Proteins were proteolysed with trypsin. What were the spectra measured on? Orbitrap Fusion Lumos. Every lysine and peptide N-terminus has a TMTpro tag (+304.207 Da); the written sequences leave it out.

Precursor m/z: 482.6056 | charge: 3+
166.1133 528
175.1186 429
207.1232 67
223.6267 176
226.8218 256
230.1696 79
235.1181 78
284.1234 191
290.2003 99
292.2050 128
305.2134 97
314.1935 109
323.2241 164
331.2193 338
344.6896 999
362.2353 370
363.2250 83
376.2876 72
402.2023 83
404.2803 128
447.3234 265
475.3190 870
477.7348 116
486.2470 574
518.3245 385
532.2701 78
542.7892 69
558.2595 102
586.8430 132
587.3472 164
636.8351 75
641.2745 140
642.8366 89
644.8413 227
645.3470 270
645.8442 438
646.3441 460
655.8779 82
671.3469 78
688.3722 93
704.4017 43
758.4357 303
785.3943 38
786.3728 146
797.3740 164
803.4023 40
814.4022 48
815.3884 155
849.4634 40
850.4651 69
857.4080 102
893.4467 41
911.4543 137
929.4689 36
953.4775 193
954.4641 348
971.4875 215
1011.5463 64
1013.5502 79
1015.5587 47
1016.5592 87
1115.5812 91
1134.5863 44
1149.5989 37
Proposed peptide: GIPADLEDRR
Confidence: 99%
PTMs: only the fixed ones; Chemical formula: C55[13C]7H105N17[15N]2O20; Error: -0.6 ppm; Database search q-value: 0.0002; Residues the ladder does not order: P3-A4, L6-E7
Ion assignments:
166.1133 528 y2^2+
175.1186 429 y1
207.1232 67 unknown
223.6267 176 y3^2+
226.8218 256 unknown
230.1696 79 unknown
235.1181 78 unknown
284.1234 191 PAD internal
290.2003 99 unknown
292.2050 128 unknown
305.2134 97 cleaved tag
314.1935 109 y2-NH3
323.2241 164 unknown
331.2193 338 y2
344.6896 999 y5^2+
362.2353 370 b1
363.2250 83 unknown
376.2876 72 unknown
402.2023 83 y6^2+
404.2803 128 unknown
447.3234 265 a2
475.3190 870 b2
477.7348 116 y8-NH3^2+
486.2470 574 y8^2+
518.3245 385 unknown
532.2701 78 unknown
542.7892 69 y9^2+
558.2595 102 y4-NH3
586.8430 132 unknown
587.3472 164 unknown
636.8351 75 unknown
641.2745 140 PADLED internal
642.8366 89 unknown
644.8413 227 unknown
645.3470 270 unknown
645.8442 438 unknown
646.3441 460 unknown
655.8779 82 unknown
671.3469 78 y5-NH3
688.3722 93 y5
704.4017 43 unknown
758.4357 303 b5
785.3943 38 y6-H2O
786.3728 146 y6-NH3
797.3740 164 unknown
803.4023 40 y6
814.4022 48 unknown
815.3884 155 unknown
849.4634 40 unknown
850.4651 69 unknown
857.4080 102 y7-NH3
893.4467 41 unknown
911.4543 137 unknown
929.4689 36 unknown
953.4775 193 y8-H2O
954.4641 348 y8-NH3
971.4875 215 y8
1011.5463 64 unknown
1013.5502 79 unknown
1015.5587 47 unknown
1016.5592 87 unknown
1115.5812 91 b8
1134.5863 44 unknown
1149.5989 37 unknown